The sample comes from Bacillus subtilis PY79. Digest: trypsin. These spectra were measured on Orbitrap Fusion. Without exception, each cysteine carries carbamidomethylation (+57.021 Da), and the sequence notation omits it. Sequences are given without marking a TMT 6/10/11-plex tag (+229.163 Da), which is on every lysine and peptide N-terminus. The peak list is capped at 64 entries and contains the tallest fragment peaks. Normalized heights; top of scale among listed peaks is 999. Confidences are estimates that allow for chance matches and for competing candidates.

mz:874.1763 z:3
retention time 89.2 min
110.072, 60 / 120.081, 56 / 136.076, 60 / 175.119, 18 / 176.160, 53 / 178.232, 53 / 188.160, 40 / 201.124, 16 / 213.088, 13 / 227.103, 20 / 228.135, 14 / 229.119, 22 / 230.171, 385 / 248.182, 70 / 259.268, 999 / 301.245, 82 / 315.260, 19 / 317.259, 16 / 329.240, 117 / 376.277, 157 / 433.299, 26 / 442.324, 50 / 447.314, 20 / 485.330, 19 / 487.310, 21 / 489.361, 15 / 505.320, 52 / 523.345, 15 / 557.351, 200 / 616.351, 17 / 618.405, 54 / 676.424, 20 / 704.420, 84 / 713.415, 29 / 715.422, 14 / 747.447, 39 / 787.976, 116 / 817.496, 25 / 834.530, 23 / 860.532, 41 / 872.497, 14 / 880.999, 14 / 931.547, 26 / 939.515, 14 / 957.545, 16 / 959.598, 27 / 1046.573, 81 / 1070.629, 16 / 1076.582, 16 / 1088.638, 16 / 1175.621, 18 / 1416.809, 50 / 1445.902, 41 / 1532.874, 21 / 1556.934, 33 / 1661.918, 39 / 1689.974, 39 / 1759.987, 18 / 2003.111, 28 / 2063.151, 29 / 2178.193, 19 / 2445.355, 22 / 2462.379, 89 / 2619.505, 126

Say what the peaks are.
y1 = 376.277; y2 = 505.320; y3 = 618.405; y4 = 747.447; y5 = 860.532; y6 = 959.598; y7 = 1088.638; y8 = 1445.902; y9²⁺ = 787.976; y10 = 1689.974; b1 = 329.240; b2 = 442.324; b3 = 557.351; b4 = 704.420; b6 = 931.547; b7 = 1046.573; b8 = 1175.621; b9 = 1532.874; b10 = 1661.918; b11²⁺ = 880.999; b13 = 2003.111; y2-H2O = 487.310; y7-H2O = 1070.629; y9-H2O = 1556.934; a1 = 301.245; a4 = 676.424; internal-EKE = 616.351; internal-EKEV = 715.422; immonium F = 120.081; intact tag = 230.171

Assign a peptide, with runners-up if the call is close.
VIDFINN(+0.98)EKEVLEIEK, firm

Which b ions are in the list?
b1, b2, b3, b4, b6, b7, b8, b9, b10, b11 and b13.

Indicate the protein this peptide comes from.
Lon protease 1 (lon1, P37945), residues 194 to 209.

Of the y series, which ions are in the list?
y1, y2, y3, y4, y5, y6, y7, y8, y9 and y10.

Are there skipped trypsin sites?
No cut occurred after K9, so the count is 1.